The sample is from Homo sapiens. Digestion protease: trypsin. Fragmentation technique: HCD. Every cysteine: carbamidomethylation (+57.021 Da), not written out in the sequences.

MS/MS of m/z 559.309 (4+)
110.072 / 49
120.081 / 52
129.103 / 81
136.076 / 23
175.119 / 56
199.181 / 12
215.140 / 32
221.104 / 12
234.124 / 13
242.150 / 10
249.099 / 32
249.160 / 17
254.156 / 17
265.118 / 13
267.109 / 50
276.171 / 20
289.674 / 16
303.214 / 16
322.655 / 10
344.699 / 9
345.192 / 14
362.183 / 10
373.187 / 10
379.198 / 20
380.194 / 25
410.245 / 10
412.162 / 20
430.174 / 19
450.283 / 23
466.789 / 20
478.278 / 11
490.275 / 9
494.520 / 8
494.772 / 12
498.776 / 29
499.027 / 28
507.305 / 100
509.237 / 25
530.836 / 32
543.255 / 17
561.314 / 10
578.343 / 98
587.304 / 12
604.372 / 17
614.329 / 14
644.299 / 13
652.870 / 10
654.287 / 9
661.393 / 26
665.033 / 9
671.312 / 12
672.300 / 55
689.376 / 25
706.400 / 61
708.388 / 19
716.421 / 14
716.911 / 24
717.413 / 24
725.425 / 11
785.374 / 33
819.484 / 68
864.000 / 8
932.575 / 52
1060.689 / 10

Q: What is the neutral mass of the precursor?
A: It is 2233.207 Da, since (m/z − 1.00728) × 4 gives that value.

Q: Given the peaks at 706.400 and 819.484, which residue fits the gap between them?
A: Observed 113.084, residue mass 113.084, matched to leucine or isoleucine (L/I).

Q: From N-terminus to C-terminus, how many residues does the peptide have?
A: 18 residues long.

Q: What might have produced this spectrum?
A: LEHEYIQNFKILQAGFKR
Confidence: 0.99

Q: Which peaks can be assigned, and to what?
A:
110.07	H immonium
120.08	F immonium
136.08	Y immonium
175.12	y1
215.14	a2
242.15	internal IQ
249.10	internal EH-H2O
254.16	y4^2
267.11	internal EH
276.17	internal FK
289.67	y5^2
303.21	y2
345.19	y6-NH3^2
362.18	b3-H2O
380.19	b3
410.25	y7^2
412.16	internal HEY-H2O
430.17	internal HEY
450.28	y3
466.79	y8^2
490.28	y4-NH3
498.78	y16^4
499.03	y16^4 M+1
507.31	y4
509.24	b4
530.84	y9^2
543.26	internal HEYI
561.31	y5-NH3
578.34	y5
604.37	y10^2
654.29	b5-H2O
661.39	y11^2
672.30	b5
689.38	y6-NH3
706.40	y6
716.91	y12-NH3^2
717.41	y12-NH3^2 M+1
725.43	y12^2
819.48	y7
932.58	y8